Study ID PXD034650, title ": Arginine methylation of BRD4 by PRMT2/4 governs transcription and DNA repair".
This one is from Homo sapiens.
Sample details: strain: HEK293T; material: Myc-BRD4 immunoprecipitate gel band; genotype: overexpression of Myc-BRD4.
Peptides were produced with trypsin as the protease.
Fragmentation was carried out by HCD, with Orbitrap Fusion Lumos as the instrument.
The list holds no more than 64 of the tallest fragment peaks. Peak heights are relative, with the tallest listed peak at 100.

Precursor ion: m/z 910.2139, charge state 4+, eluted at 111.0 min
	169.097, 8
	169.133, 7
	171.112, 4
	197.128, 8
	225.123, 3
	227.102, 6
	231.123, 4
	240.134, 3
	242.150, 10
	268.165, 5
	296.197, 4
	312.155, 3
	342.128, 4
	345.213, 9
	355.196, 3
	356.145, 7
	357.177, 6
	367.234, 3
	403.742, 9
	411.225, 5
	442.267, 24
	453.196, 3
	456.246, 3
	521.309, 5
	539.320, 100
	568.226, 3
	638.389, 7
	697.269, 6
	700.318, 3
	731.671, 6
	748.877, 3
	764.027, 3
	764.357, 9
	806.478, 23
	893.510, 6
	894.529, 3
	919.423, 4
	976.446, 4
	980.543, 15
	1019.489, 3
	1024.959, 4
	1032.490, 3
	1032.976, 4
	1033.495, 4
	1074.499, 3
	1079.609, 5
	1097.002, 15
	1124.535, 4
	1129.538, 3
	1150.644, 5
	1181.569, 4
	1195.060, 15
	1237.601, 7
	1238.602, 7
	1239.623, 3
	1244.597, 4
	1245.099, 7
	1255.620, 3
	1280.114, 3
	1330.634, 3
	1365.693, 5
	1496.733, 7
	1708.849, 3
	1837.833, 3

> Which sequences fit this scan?
LQDVFEMRFAKMPDEPEEPVVAVSSPAVPPPTK (confidence 99%)

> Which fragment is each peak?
[(169.097, "internal PA"), (169.133, "internal PV-CO"), (171.112, "internal VA"), (197.128, "internal PV"), (225.123, "b2-NH3"), (227.102, "internal EP"), (242.150, "b2"), (268.165, "internal PAV"), (296.197, "internal PVV"), (342.128, "internal PDE"), (345.213, "y3"), (355.196, "internal SPAV"), (356.145, "internal EPE"), (357.177, "b3"), (367.234, "internal PVVA"), (403.742, "y8++"), (442.267, "y4"), (453.196, "internal PEEP"), (456.246, "b4"), (521.309, "y5-H2O"), (539.320, "y5"), (568.226, "internal PDEPE"), (638.389, "y6"), (697.269, "internal PDEPEE"), (731.671, "b18+++"), (748.877, "b12++"), (764.027, "b19+++"), (806.478, "y8"), (893.510, "y9"), (919.423, "b15++"), (980.543, "y10"), (1019.489, "b8"), (1032.490, "b17++"), (1079.609, "y11"), (1097.002, "b18++"), (1150.644, "y12"), (1195.060, "b20++"), (1237.601, "b10"), (1238.602, "b10 isotope"), (1244.597, "b21++"), (1245.099, "b21++ isotope"), (1280.114, "b22++"), (1365.693, "b11"), (1496.733, "b12")]

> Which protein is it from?
Bromodomain-containing protein 4 (BRD4, O60885), residues 446 to 478.

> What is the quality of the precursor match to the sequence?
The error is +1.6 ppm relative to the theoretical m/z of 910.2125.

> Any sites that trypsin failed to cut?
Number missed: 2, directly after R8 and K11.

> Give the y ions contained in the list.
y3, y4, y5, y6, y8, y9, y10, y11 and y12.